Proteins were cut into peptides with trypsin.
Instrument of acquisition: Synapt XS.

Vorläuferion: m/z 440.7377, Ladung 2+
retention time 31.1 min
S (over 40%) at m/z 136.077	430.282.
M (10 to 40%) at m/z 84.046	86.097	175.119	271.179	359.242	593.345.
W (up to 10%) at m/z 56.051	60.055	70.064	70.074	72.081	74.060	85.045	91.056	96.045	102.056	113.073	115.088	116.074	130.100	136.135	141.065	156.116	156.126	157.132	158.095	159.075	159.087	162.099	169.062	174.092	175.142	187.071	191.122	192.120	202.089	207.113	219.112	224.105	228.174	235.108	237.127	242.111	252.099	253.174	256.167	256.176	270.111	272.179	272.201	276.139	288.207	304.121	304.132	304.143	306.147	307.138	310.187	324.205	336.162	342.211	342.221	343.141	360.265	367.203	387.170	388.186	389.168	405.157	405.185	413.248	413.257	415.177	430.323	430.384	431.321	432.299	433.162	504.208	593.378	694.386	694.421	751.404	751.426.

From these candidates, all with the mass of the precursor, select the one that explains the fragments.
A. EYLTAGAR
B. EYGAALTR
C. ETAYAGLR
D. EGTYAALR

D, sequence EGTYAALR. Matched b and y ions stand at 2 for A, 2 for B, 3 for C and 8 for D.

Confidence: secure
What each peak is:
T immonium 74.06
E-18 immonium 84.05
L/I immonium 86.10
a1 102.06
Y immonium 136.08
y1-17 158.10
a2 159.08
b2-18 169.06
y1 175.12
b2 187.07
int(YA-28) 207.11
int(YA) 235.11
int(AAL) 256.17
b3-18 270.11
y2-17 271.18
y2 288.21
int(YAA) 306.15
y3-17 342.21
y3 359.24
y7-18(2+) 367.20
y4-17 413.25
y4 430.28
b5-18 504.21
y5 593.35
y6 694.39
y7 751.40